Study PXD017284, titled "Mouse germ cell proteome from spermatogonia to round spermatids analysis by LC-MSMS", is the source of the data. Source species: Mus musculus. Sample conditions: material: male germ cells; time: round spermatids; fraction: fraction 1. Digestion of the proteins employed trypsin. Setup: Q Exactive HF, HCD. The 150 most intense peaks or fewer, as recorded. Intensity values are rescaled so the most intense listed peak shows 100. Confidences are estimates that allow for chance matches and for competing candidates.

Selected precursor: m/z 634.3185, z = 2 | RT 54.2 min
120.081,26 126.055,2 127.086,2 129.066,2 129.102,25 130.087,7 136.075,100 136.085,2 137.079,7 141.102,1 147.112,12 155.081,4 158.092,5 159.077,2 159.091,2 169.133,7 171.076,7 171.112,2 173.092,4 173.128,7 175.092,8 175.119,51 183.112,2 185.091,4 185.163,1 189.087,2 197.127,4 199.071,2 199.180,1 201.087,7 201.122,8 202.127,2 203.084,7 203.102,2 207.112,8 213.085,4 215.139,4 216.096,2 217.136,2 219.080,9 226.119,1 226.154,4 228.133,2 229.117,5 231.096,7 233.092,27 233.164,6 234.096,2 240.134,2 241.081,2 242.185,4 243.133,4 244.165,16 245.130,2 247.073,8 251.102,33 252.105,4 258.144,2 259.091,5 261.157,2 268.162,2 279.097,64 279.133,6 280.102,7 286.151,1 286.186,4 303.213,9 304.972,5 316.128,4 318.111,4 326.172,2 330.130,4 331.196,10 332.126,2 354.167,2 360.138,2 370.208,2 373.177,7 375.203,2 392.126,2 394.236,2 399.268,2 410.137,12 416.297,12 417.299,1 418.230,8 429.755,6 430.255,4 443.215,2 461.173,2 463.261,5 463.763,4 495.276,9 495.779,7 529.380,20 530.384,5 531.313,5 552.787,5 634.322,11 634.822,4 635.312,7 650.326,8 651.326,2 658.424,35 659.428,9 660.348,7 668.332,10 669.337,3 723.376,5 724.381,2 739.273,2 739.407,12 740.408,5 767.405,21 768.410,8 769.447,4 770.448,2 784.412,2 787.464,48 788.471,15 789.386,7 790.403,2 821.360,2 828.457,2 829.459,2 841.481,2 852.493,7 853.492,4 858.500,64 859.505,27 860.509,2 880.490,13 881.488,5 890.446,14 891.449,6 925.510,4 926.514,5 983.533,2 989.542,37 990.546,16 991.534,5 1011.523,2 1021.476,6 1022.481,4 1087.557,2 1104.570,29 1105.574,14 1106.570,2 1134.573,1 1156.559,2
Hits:
- YDMAEELLKR | 0.99
Mods: none; Calculated mass: 1266.6278 Da; Error: -4.2 ppm; Intensity explained: 60%; Cleavages seen: 9 of 9; Species: Mus musculus; Precursor neutral mass: 1266.622 Da
Fragment matches:
imm(Y) 136.08
y7 858.50
b2 279.10
y1 175.12
y6 787.46
y8 989.54
y5 658.42
a2 251.10
y9 1104.57
y7 iso1 859.51
y4 529.38
y8 iso1 990.55
y6 iso1 788.47
y9 iso1 1105.57
y3 416.30
b3 410.14
p++ 634.32
y5 iso1 659.43
internal DM-CO 219.08
y2 303.21
y8++ 495.28
internal DM 247.07
y8++ iso1 495.78
b2 iso1 280.10
imm(Y) iso1 137.08
internal MA 203.08
internal EE-CO 231.10
internal AE 201.09
y7++ 429.76
internal EE 259.09
y9++ 552.79
y1-NH3 158.09
y4 iso1 530.38
internal EL 243.13
internal LK 242.19
p++ iso1 634.82
internal DMA 318.11
a2 iso1 252.11
y7++ iso1 430.26
internal AE-CO 173.09
y2-NH3 286.19
internal AEE 330.13
internal EL-CO 215.14
b3-H2O 392.13
internal MAE 332.13
internal EE-H2O 241.08
y7-NH3 841.48
y7 iso2 860.51
y3-NH3 399.27
y9 iso2 1106.57
y6++ 394.24
internal AEEL 443.22
y3 iso1 417.30
Probably co-isolated: SERPPTVLMTEELSSPK/3 at m/z 634.32, with y1 147.11, y2 244.17, y3 331.20, y4 418.23, y5 531.31, b6 668.33, b7 767.41, b8 880.49, y8 890.45, b9 1011.52, y10 1134.57